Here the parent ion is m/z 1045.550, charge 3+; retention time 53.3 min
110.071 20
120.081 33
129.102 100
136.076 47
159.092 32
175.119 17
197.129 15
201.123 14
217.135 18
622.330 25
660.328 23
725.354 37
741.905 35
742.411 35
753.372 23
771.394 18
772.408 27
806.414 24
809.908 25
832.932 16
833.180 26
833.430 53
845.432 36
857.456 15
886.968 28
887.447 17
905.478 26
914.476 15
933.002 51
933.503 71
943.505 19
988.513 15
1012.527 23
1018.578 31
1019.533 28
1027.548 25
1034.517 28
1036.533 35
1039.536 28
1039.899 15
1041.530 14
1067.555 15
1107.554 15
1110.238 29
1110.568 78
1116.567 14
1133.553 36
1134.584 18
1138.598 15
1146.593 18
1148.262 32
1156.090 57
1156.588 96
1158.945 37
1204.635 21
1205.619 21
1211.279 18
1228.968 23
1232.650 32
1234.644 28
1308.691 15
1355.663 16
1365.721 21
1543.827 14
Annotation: 806.414 = y7, 905.478 = y8 +V, 1019.533 = y9 +N, 1133.553 = y10 +N, 1232.650 = y11 +V, 1543.827 = y14 +PTI, 772.408 = y14^2, 1146.593 = y22^2, 129.102 = y1-H2O, 660.328 = y6-NH3, 886.968 = b17-NH3^2, 943.505 = b18-NH3^2, 1156.588 = b22-NH3^2, 1039.536 = precursor-H2O^3, 120.081 = immonium F, 136.076 = immonium Y
Rank 1: IKPPYFPAAIGLYGCPTIVNNVESLCQVK
Reliability: 0.90
Formula: C145H228N34O39S2
Calculated mass: 3133.6344 Da
Cleavages seen: 7 of 28
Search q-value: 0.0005
Taxon: Akkermansia muciniphila
Measured neutral mass: 3133.628 Da

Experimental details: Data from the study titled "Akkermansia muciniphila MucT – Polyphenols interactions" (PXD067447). Organism of origin: Akkermansia muciniphila ATCC BAA-835. Recorded for this sample: strain: MucT (ATCC BAA-835); material: cells; medium: basal medium; treatment: vehicle control; time: 21 h. Digested with trypsin. Peptides were fragmented with HCD and the spectra were recorded on Orbitrap Exploris 480.